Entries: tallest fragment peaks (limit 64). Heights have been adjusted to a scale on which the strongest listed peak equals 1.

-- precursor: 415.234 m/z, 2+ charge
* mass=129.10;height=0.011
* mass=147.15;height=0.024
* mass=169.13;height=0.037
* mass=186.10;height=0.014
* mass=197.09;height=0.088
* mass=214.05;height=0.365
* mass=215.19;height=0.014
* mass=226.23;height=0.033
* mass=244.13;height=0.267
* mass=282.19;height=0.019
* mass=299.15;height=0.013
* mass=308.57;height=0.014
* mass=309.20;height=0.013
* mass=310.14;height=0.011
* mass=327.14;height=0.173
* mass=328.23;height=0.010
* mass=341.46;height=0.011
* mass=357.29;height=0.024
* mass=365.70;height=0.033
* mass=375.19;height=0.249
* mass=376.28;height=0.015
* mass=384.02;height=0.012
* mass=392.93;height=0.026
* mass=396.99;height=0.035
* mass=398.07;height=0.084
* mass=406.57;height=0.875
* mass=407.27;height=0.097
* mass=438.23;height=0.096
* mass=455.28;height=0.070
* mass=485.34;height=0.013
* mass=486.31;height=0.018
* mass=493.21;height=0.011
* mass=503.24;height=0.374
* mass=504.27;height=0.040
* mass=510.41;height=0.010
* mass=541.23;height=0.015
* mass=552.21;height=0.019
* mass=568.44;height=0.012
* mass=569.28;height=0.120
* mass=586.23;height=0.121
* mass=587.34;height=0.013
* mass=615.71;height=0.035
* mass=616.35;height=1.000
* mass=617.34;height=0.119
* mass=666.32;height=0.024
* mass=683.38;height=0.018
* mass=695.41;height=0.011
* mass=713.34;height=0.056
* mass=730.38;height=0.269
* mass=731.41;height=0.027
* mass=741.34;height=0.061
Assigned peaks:
y1 +K: 147.15
y2 +P: 244.13
y3 +M: 375.19
y4 +Q: 503.24
y5 +L: 616.35
y6 +N: 730.38
y6 2+: 365.70
b2 +VN: 214.05
b3 +L: 327.14
b4 +Q: 455.28
b5 +M: 586.23
y2-H2O: 226.23
y6-NH3: 713.34
b2-NH3: 197.09
b4-NH3: 438.23
b5-NH3: 569.28
b6-NH3: 666.32
precursor-H2O 2+: 406.57
y3 iso1: 376.28
y4 iso1: 504.27
b5 iso1: 587.34
y5 iso1: 617.34
y6 iso1: 731.41
Sequence: VNLQMPK (near certain, 99%)
Modifications: none | Theoretical neutral mass: 828.4528 Da | Intensity explained: 87% | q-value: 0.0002 | Protein match: Cytochrome bc complex cytochrome b subunit (FQA18_17555, A0A558G1D6) | Residues: 54-60 | Taxon: Haloferax volcanii | Neutral mass: 828.453 Da

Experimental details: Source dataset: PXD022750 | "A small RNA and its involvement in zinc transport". The sample was taken from Haloferax volcanii. Sample details: strain: H66; genotype: wild type; material: cells; extract: cytosolic fraction; medium: Hv-Ca medium with uracil; time: exponential phase (OD650 0.6-0.74). Proteins were cut into peptides with trypsin. Which instrument and fragmentation? LTQ Orbitrap Velos and CID. Fragment tolerance: 0.5 m/z.